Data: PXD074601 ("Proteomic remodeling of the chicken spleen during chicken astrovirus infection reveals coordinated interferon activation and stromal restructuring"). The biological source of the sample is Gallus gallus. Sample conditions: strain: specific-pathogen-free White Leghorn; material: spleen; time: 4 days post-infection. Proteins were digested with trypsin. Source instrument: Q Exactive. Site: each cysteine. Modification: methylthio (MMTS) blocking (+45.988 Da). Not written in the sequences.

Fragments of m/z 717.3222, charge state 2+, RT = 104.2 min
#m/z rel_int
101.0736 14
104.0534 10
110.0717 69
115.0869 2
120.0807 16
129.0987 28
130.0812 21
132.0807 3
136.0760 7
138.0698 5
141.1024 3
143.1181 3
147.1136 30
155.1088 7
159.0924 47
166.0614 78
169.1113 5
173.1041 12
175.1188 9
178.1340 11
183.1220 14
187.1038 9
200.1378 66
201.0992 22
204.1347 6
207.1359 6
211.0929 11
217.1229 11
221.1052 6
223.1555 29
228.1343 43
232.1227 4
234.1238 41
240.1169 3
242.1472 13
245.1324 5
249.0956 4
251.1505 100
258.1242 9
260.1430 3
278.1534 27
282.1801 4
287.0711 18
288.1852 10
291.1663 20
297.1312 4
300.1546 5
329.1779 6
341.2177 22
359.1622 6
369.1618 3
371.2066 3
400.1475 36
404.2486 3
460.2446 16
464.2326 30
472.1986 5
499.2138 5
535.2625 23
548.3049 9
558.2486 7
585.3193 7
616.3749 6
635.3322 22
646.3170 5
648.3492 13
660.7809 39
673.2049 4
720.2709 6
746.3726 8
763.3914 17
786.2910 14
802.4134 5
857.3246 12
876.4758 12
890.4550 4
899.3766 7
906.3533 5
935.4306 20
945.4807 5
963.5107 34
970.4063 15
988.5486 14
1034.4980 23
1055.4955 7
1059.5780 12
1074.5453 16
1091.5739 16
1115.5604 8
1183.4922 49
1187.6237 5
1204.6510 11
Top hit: IHCVGDDIAWMK - firm
Mods: only the fixed ones
Chemical formula: C62H96N16O17S3
Share of listed intensity explained: 40%
Bonds covered: 9 of 11
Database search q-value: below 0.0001
Protein match: Phosphoenolpyruvate carboxykinase [GTP], mitochondrial (PCK2, P21642)
Location: 324-335
Species: Gallus gallus
Neutral mass: 1432.630 Da
Explained peaks:
251.1505 → b2
110.0717 → immonium H
1183.4922 → y10
159.0924 → immonium W
660.7809 → y11²⁺
400.1475 → b3
147.1136 → y1
464.2326 → y3
223.1555 → a2
278.1534 → y2
1034.4980 → y9
935.4306 → y8
970.4063 → b9
786.2910 → b7
648.3492 → y5
104.0534 → immonium M
258.1242 → internal AW
899.3766 → b8
499.2138 → b4
300.1546 → internal DIA
260.1430 → y2-H2O
371.2066 → internal IAW
Likely co-fragmented peptide: NLLQSLQSSGISGK, charge 2, m/z 716.39; its peaks: y2 204.1347, b2 228.1343, y3 291.1663, b3 341.2177, y4 404.2486, y6 548.3049, y7 635.3322, y8 763.3914, y9 876.4758, y10 963.5107, y11 1091.5739, y12 1204.6510